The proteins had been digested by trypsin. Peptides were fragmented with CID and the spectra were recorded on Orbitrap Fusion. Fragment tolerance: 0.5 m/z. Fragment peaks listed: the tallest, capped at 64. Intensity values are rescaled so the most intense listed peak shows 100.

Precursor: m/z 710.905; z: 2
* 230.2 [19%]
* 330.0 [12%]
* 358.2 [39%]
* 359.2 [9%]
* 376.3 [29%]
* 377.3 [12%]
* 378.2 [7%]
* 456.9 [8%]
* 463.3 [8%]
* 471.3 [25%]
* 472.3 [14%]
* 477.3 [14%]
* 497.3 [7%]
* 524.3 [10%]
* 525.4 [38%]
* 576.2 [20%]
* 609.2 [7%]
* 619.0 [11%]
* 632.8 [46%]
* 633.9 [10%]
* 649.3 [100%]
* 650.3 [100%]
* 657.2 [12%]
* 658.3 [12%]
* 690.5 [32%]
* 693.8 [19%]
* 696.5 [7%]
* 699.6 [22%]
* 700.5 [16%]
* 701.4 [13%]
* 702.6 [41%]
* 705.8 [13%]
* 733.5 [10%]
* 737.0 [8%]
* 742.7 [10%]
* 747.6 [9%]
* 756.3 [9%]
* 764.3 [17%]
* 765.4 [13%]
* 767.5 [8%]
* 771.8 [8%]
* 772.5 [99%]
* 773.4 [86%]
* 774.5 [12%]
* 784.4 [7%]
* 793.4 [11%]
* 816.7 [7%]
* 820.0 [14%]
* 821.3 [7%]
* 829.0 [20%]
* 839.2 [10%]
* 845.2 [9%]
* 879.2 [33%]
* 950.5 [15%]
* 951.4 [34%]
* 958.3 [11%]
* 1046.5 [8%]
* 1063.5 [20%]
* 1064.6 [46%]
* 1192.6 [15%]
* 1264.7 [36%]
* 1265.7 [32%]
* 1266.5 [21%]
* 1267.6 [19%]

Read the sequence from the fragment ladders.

From precursor m/z 710.905 and charge 2+, the neutral mass comes to 1419.795 Da.

Stepping through the y ions from the C-terminus, beginning from water plus a proton (19.018):
y1 376.3: +357.3 = K(+229.16)
y2 463.3: +87.0 = S
y3 649.3: +186.0 = W
y4 764.3: +115.0 = D
y5 950.5: +186.2 = W
y6 1063.5: +113.0 = L/I
Interval from the last y ion to the full peptide (MH+): 357.3 = Q with the terminal +229.16

With a proton (1.007) as the starting point, the b ladder from the N-terminus reads:
b1 358.2: +357.2 = Q with the terminal +229.16
b2 471.3: +113.1 = L/I
b3 657.2: +185.9 = W
b4 772.5: +115.3 = D
b5 958.3: +185.8 = W
Subtracting water and the last b ion from MH+: 444.5 = maybe K(+229.16) + S; order not shown

Matched peptide: [TMT6plex]-QLWDWSK[TMT6plex]. Calculated mass: 1419.792 Da. The mass differences alone cannot distinguish L from I.

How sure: 0.99
Explained peaks:
358.2: b1
376.3: y1
463.3: y2
471.3: b2
649.3: y3
657.2: b3
764.3: y4
772.5: b4
950.5: y5
958.3: b5
1063.5: y6